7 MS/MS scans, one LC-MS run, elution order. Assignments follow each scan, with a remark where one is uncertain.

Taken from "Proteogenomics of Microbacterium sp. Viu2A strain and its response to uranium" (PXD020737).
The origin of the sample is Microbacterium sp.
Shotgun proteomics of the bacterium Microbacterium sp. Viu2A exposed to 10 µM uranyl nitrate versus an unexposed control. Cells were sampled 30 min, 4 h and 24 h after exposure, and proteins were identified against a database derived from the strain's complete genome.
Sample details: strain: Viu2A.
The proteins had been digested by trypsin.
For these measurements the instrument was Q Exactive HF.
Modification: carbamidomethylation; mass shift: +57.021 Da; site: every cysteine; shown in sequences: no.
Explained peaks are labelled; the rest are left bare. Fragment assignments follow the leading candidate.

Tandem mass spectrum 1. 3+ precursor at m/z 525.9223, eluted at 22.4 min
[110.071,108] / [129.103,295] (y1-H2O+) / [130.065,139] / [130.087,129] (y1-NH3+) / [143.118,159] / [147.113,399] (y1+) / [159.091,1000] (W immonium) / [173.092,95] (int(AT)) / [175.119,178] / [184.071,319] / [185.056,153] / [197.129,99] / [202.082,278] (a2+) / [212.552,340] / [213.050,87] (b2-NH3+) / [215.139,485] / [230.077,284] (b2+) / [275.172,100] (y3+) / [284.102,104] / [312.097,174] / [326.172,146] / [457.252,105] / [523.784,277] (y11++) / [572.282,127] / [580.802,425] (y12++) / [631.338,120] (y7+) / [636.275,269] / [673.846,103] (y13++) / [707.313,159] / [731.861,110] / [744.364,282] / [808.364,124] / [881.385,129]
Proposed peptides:
1. NDWNATSRPASTGAK 0.90
Molecular formula: C65H102N22O24 | Order not fixed by the main ion series: N1-D2, A5-R8, P9-T12, G13-A14

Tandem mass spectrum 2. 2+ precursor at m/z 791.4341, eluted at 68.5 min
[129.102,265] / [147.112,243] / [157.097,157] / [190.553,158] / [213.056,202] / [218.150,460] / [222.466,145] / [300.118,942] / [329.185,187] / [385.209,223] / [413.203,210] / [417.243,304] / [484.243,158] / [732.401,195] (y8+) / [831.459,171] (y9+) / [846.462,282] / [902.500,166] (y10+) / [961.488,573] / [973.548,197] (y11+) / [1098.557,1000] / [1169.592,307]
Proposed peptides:
1. TPAPELAAVSGGTIAAR 0.90
Molecular formula: C68H116N20O23 | Order not fixed by the main ion series: T1-L6, S10-R17

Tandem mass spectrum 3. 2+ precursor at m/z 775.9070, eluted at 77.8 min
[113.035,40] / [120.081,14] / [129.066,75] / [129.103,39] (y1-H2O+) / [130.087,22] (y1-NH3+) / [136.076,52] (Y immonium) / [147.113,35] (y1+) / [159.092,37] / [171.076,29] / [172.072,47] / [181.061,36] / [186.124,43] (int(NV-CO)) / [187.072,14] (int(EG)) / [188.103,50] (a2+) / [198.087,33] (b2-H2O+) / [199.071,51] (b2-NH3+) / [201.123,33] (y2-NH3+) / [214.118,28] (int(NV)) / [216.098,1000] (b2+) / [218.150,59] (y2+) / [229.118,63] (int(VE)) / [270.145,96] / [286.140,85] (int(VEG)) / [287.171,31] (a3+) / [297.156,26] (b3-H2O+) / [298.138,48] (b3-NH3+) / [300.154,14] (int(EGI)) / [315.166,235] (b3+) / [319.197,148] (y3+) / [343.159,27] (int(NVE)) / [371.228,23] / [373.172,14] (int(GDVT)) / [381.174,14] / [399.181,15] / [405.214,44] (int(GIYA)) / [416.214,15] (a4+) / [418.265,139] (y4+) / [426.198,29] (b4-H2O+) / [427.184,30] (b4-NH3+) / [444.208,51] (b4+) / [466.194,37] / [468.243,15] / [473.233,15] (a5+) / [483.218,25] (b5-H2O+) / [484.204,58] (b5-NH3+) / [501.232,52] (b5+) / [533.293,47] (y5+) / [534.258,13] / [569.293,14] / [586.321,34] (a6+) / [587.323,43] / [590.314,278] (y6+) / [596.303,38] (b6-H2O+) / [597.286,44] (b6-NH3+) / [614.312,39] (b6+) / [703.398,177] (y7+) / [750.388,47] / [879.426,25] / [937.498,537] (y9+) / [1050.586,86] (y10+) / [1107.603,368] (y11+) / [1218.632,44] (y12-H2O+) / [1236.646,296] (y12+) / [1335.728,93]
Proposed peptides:
1. TNVEGIYAIGDVTAK 0.99
Molecular formula: C68H111N17O24 | Order not fixed by the main ion series: T1-N2, Y7-A8

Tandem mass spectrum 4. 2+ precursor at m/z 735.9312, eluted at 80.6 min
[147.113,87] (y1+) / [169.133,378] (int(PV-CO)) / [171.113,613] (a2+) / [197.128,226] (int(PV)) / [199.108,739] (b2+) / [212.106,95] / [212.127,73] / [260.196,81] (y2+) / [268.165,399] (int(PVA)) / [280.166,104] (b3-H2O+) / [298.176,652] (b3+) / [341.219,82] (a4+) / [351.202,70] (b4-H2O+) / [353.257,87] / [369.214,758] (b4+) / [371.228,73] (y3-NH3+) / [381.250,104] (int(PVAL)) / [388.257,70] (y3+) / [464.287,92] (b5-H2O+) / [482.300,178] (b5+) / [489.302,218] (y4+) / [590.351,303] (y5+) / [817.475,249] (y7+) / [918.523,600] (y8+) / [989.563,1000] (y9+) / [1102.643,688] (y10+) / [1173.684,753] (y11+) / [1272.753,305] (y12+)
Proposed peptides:
1. TPVALATNLTTQLK 0.99
Molecular formula: C65H115N17O21 | Order not fixed by the main ion series: T1-P2, N8-L9

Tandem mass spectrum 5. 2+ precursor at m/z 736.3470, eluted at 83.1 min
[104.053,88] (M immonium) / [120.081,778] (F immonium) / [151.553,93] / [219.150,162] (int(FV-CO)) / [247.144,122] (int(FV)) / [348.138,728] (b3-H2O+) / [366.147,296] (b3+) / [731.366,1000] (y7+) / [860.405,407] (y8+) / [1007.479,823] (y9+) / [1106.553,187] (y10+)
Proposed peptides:
1. MSFVFEPTAEGTR 0.90
Molecular formula: C65H98N16O21S | Order not fixed by the main ion series: M1-F3, P7-R13

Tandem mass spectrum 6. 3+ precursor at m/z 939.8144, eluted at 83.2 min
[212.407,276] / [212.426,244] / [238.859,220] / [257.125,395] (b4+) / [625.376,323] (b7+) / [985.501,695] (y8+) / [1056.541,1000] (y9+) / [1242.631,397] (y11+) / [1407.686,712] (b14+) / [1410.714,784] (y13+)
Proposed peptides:
1. GGAAIVRPQQEGQDPASVAFQTVEYAK 0.60

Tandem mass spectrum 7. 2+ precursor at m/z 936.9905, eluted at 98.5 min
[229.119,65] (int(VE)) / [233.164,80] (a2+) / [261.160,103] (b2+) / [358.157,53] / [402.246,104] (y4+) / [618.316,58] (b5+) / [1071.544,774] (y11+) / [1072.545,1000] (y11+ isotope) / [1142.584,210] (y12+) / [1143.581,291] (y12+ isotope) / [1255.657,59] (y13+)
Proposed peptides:
1. FLVEELAPATGEVDAVGR 0.90
Molecular formula: C83H133N21O28 | Order not fixed by the main ion series: F1-L2, V3-E5, P8-D14, A15-R18